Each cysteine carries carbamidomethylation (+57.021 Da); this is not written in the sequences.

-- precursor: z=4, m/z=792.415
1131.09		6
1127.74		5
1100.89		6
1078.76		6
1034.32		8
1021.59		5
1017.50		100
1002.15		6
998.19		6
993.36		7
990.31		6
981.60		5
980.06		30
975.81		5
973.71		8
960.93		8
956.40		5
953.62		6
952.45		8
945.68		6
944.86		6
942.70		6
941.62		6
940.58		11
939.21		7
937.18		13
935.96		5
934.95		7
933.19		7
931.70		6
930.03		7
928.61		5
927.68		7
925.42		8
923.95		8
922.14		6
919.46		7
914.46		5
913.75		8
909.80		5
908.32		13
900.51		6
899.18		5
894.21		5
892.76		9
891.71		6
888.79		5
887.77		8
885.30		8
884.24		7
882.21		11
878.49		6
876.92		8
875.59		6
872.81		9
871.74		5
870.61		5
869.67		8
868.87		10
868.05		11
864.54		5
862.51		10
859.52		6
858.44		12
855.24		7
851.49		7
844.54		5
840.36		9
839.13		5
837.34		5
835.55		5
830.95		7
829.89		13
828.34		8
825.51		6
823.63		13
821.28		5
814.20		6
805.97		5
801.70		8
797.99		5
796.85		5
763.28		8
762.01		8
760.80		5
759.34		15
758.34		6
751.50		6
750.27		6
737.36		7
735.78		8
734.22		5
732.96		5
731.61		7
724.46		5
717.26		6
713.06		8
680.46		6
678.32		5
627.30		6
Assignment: DNPGVRANWSALAVAQFLRGEYASAYKIV 0.99
Mods: none
Chemical formula: C144H220N40O41
Calculated monoisotopic mass: 3165.6360 Da
Matched intensity: 24%
Backbone bonds with an ion: 8 of 28
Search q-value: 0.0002
Protein: N-terminal acetyltransferase A complex subunit nat1 (nat1, O74985)
Measured neutral mass: 3165.631 Da
Order not shown by the fragments: D1-N2, P3-A13, A15-R19, G20-E21, S24-I28
Fragment ions:
| m/z | ion |
|---|---|
| 680.46 | y6 |
| 751.50 | y7 |
| 829.89 | b23+++ |
| 858.44 | y15++ |
| 908.32 | y16++ |
| 914.46 | y8 |
| 980.06 | y27+++ |
| 1017.50 | b28+++ |
| 1034.32 | b19++ |

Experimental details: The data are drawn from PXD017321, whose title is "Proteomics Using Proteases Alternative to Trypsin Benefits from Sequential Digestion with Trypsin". Sample source (organism): Schizosaccharomyces pombe OY26. Recorded with CID fragmentation (instrument: LTQ Orbitrap Elite). The fragment scans are low resolution (about ±0.5 m/z).